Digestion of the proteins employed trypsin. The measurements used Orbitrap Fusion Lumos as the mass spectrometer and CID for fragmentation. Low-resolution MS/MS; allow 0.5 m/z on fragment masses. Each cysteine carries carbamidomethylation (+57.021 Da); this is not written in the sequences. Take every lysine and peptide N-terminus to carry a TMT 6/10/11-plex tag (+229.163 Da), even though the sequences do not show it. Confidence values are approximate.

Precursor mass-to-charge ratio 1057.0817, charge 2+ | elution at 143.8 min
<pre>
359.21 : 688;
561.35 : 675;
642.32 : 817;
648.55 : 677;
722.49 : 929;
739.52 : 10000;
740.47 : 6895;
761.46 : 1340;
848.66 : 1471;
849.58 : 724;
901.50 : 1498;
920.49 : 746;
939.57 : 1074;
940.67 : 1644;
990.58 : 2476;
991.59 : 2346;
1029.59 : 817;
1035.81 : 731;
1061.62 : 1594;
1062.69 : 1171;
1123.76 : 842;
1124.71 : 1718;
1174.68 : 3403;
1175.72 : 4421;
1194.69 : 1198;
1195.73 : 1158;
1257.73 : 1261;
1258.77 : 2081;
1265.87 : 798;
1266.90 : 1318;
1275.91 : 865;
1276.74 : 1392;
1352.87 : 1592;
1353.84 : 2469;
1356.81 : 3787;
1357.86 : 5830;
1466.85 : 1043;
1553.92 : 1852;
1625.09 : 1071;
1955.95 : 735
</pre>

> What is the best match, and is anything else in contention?
#1 EMASLSAAAITVPPSVPSR [99%]

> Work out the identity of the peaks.
642.32 y6; 739.52 y7; 939.57 y9; 1123.76 y11; 1194.69 y12; 1265.87 y13; 1352.87 y14; 561.35 b3; 648.55 b4; 761.46 b5; 848.66 b6; 990.58 b8; 1061.62 b9; 1174.68 b10; 1275.91 b11; 722.49 y7-NH3; 1035.81 y10-NH3; 901.50 b7-H2O; 1257.73 b11-H2O; 1356.81 b12-H2O; 849.58 b6 13C; 1062.69 b9 13C

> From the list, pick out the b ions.
b3, b4, b5, b6, b8, b9, b10 and b11.

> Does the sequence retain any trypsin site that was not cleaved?
The peptide contains none.

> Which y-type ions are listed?
y6, y7, y9, y11, y12, y13 and y14.